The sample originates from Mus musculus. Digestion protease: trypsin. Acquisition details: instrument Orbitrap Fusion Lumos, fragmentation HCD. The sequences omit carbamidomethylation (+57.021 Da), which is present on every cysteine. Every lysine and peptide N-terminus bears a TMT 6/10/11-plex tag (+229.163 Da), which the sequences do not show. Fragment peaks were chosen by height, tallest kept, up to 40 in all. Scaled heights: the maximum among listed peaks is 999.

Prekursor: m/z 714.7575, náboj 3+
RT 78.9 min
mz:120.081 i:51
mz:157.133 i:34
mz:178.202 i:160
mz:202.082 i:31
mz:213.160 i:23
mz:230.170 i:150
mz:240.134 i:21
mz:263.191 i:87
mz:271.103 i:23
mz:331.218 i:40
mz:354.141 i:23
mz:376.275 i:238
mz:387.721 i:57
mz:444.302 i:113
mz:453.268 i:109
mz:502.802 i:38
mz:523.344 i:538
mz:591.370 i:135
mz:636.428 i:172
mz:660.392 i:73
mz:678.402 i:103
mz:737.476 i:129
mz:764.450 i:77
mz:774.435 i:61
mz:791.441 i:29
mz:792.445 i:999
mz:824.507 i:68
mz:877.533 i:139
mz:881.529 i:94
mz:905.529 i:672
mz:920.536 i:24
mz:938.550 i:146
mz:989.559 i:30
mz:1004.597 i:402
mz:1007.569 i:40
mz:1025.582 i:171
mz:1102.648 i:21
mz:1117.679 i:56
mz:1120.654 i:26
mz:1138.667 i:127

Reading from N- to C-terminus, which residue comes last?
Lysine, i.e. K.

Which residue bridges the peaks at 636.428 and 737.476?
They sit 101.048 apart, and that matches threonine (T) (residue mass 101.048).

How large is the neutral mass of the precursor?
2141.251 Da, obtained as 3 × (m/z − 1.00728).

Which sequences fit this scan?
TLFSNIVLSGGSTLFK
Confidence: 0.99

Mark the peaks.
376.275: y1
523.344: y2
636.428: y3
737.476: y4
824.507: y5
881.529: y6
938.550: y7
1025.582: y8
1138.667: y9
331.218: b1
444.302: b2
591.370: b3
678.402: b4
792.445: b5
905.529: b6
1004.597: b7
1117.679: b8
920.536: y7-18
1007.569: y8-18
1120.654: y9-18
660.392: b4-18
774.435: b5-18
764.450: a5
877.533: a6
202.082: internal SN
213.160: internal IV
120.081: immonium F
230.170: whole tag